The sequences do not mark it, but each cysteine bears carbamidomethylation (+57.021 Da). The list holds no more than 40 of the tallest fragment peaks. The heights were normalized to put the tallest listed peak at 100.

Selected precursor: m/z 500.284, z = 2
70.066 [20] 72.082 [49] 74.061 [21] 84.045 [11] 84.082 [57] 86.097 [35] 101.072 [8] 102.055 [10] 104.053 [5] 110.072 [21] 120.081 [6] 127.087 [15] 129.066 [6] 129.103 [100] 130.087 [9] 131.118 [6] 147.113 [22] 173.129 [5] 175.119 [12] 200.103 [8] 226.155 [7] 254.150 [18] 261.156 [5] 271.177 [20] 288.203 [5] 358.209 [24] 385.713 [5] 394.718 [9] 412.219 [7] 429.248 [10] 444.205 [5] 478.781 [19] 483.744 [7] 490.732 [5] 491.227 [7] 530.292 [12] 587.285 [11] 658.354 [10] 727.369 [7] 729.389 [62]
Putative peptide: [+43.0058]-VKAQTAPNK
Reliability: 0.99
Elemental formula: C42H74N14O14
Calculated monoisotopic mass: 998.5509 Da
Explained intensity: 68%
Bonds covered: 7 of 8
Peak identities:
| m/z | ion |
|---|---|
| 70.066 | imm. P |
| 72.082 | imm. V |
| 74.061 | imm. T |
| 84.045 | imm. Q-NH3 |
| 84.082 | imm. K-NH3 |
| 101.072 | imm. Q |
| 129.103 | y1-H2O |
| 130.087 | y1-NH3 |
| 147.113 | y1 |
| 254.150 | b2-NH3 |
| 261.156 | y2 |
| 271.177 | b2 |
| 358.209 | y3 |
| 412.219 | y4-NH3 |
| 429.248 | y4 |
| 530.292 | y5 |
| 658.354 | y6 |
| 729.389 | y7 |

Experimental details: The sample originates from Homo sapiens. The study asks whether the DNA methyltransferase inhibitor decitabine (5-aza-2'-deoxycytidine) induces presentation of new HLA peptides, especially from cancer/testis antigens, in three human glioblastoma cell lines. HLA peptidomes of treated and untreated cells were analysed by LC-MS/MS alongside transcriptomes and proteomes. The peptide ions were fragmented by HCD.